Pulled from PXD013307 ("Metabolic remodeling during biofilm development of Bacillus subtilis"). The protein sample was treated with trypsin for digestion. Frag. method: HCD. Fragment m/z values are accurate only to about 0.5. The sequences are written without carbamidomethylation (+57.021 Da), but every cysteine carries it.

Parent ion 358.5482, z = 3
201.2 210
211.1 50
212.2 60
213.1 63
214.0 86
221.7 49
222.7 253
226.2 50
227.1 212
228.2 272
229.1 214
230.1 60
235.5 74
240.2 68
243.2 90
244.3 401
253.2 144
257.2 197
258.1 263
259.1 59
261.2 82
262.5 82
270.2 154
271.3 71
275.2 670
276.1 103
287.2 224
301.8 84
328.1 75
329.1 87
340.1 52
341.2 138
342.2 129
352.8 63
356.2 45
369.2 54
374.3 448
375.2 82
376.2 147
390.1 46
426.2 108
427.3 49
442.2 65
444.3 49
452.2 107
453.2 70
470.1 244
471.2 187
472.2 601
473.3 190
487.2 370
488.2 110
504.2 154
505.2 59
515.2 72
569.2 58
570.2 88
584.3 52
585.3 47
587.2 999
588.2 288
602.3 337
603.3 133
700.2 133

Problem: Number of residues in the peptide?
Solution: Residues: 9.

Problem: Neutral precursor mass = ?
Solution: (m/z − 1.00728) × 3 = 1072.623 Da.

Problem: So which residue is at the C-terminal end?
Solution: That is lysine (K).

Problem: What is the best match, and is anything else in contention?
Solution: RSDIDLVKK
Confidence in the match: 99%

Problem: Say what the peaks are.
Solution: b5 (587.2); y2 (275.2); b4 (472.2); y3 (374.3); y4 2+ (244.3); y4 (487.2); y5 (602.3); b5 13C (588.2); y2-NH3 (258.1); b2-NH3 (227.1); y2-H2O (257.2); b4 13C (473.3); b6 (700.2); y5 13C (603.3); y4 13C (488.2); y5 2+ (301.8); y3 13C (375.2); b5-H2O (569.2); b2-H2O (226.2); y3-H2O (356.2)